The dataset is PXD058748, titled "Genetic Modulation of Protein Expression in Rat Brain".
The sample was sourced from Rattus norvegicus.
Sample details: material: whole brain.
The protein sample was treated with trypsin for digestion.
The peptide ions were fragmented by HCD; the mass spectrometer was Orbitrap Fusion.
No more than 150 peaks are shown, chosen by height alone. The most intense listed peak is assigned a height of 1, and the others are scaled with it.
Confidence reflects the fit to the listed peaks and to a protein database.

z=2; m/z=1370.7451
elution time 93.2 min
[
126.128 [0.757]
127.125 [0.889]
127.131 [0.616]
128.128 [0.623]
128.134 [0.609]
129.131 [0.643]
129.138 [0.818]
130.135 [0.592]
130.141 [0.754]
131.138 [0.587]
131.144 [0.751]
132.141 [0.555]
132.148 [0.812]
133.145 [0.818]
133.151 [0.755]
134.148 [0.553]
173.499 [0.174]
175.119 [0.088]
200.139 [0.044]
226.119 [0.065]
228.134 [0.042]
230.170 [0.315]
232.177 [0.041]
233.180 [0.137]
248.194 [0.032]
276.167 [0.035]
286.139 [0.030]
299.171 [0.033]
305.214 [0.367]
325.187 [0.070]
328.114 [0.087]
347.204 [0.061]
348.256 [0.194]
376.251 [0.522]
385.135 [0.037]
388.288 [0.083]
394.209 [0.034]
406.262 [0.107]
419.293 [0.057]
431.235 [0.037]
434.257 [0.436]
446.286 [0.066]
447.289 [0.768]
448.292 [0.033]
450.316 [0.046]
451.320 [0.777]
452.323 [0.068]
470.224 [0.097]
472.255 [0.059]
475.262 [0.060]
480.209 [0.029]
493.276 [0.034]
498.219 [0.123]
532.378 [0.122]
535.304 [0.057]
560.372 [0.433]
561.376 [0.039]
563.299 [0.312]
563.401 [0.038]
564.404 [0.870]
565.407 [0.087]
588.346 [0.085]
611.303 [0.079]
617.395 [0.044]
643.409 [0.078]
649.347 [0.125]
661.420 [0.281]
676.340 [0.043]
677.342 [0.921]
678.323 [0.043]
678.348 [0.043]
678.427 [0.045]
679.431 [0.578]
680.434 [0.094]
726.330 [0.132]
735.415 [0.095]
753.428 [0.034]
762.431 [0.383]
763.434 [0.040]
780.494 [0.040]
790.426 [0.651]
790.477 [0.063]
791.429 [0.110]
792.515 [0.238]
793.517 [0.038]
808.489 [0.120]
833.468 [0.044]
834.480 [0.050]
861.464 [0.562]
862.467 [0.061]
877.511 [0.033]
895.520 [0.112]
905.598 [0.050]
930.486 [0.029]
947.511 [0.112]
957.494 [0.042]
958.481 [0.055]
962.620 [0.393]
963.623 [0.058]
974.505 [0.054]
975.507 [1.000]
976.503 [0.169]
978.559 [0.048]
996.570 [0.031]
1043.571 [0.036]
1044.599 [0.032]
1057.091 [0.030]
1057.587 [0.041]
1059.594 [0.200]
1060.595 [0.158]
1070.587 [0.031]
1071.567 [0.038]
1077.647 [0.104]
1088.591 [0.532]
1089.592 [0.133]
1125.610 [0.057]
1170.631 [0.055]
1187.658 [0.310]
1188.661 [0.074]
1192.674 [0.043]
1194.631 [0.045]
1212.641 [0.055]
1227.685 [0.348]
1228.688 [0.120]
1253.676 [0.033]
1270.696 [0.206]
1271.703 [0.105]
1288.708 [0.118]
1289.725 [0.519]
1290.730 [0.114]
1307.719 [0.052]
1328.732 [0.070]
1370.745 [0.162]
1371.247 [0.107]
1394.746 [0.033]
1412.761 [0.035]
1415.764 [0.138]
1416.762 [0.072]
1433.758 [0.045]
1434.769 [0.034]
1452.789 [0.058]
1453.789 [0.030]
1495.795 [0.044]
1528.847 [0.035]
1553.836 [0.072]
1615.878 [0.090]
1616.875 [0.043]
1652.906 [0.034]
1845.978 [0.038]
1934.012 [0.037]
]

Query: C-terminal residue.
Arginine [R].

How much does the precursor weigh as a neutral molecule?
Applying (m/z − 1.00728) × 2 yields 2739.476 Da.

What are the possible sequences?
1. [+304.2071]-AAITFSTESLSTPAPQVFLQATR, 99%

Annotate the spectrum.
tag reporter = 126.128 | tag reporter = 127.125 | tag reporter = 127.131 | tag reporter = 128.128 | tag reporter = 128.134 | tag reporter = 129.131 | tag reporter = 129.138 | tag reporter = 130.135 | tag reporter = 130.141 | tag reporter = 131.138 | tag reporter = 131.144 | tag reporter = 132.141 | tag reporter = 132.148 | tag reporter = 133.145 | tag reporter = 133.151 | tag reporter = 134.148 | y1 = 175.119 | y2 = 276.167 | int(STP) = 286.139 | whole tag = 305.214 | int(PQV) = 325.187 | y3 = 347.204 | a1 = 348.256 | b1 = 376.251 | int(PAPQ) = 394.209 | a2 = 419.293 | b2 = 447.289 | b2 isotope = 448.292 | int(PQVF) = 472.255 | y4 = 475.262 | int(PAPQV) = 493.276 | a3 = 532.378 | b3 = 560.372 | b3 isotope = 561.376 | y5 = 588.346 | b4-H2O = 643.409 | b4 = 661.420 | y6 = 735.415 | a5 = 780.494 | b5-H2O = 790.477 | b5 = 808.489 | y7 = 834.480 | b6-H2O = 877.511 | b6 = 895.520 | b7-H2O = 978.559 | b7 = 996.570 | y9 = 1059.594 | y9 isotope = 1060.595 | b8 = 1125.610 | b9-H2O = 1194.631 | b9 = 1212.641 | y11 = 1227.685 | y11 isotope = 1228.688 | b10-H2O = 1307.719 | y12 = 1328.732 | p 2+ = 1370.745 | p 2+ isotope = 1371.247 | b11-H2O = 1394.746 | b11 = 1412.761 | y13 = 1415.764 | y13 isotope = 1416.762 | b12-H2O = 1495.795 | y14 = 1528.847 | y15 = 1615.878 | y15 isotope = 1616.875 | y17 = 1845.978
Likely co-fragmented peptide: [+304.2071]-EENIANIVTYPDDGLIDLK[+304.2071]/2 at m/z 1370.75, with y1 = 451.320 | b2 = 563.299 | y2 = 564.404 | b3 = 677.342 | y3 = 679.431 | b4 = 790.426 | y4 = 792.515 | b5 = 861.464 | y5 = 905.598 | y6 = 962.620 | b6 = 975.507 | y7 = 1077.647 | b7 = 1088.591 | b8 = 1187.658 | y8 = 1192.674 | b9 = 1288.708 | y9 = 1289.725 | y10 = 1452.789 | y11 = 1553.836 | y12 = 1652.906